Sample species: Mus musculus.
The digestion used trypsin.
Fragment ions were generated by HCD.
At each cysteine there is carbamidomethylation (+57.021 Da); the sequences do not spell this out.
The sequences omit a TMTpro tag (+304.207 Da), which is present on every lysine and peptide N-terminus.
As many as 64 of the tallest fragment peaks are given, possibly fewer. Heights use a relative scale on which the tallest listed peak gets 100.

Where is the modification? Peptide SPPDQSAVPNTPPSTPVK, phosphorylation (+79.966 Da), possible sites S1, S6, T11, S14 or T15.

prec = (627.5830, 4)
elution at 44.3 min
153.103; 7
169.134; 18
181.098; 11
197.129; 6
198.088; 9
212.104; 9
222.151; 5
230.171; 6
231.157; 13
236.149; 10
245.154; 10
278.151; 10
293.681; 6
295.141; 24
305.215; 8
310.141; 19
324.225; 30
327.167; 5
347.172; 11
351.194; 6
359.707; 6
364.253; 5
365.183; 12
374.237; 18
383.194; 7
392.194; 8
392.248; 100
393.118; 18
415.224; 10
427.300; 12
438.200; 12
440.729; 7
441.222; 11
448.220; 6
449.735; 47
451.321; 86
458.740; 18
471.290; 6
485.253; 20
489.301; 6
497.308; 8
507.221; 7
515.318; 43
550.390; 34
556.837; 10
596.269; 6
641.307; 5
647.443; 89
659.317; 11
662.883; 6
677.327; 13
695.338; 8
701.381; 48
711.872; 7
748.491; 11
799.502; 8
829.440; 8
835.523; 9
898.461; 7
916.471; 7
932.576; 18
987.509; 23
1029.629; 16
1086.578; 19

The site is T11, that is, SPPDQSAVPNT(ph)PPSTPVK. Fits T11, not S14: y7(2+) at 515.318, y6 at 932.576 and y7 at 1029.629. Localization to T11 is in line with y7(2+) at 515.318, y6 at 932.576 and y7 at 1029.629; localization to T15 is not. On the basis of b6 at 916.471, b7 at 987.509 and b8 at 1086.578, the site that fits is T11, not S6.

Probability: 99%
Assignments: b1 = 392.248, y3 = 647.443, y1 = 451.321, b4 = 701.381, y7(2+) = 515.318, y2 = 550.390, y3(2+) = 324.225, b7 = 987.509, internal PPD = 310.141, b8 = 1086.578, internal VP-CO = 169.134, internal PNT(ph) = 393.118, y6 = 932.576, y7 = 1029.629, internal PPDQ = 438.200, y4 = 748.491, y8-H3PO4(2+) = 556.837, y5 = 835.523, internal PN = 212.104, b5 = 829.440, whole tag = 305.215, b6-H2O = 898.461, b6 = 916.471, internal PPST = 383.194, internal PPDQSA = 596.269, b2-H2O = 471.290, internal VP = 197.129, b2 = 489.301, a1 = 364.253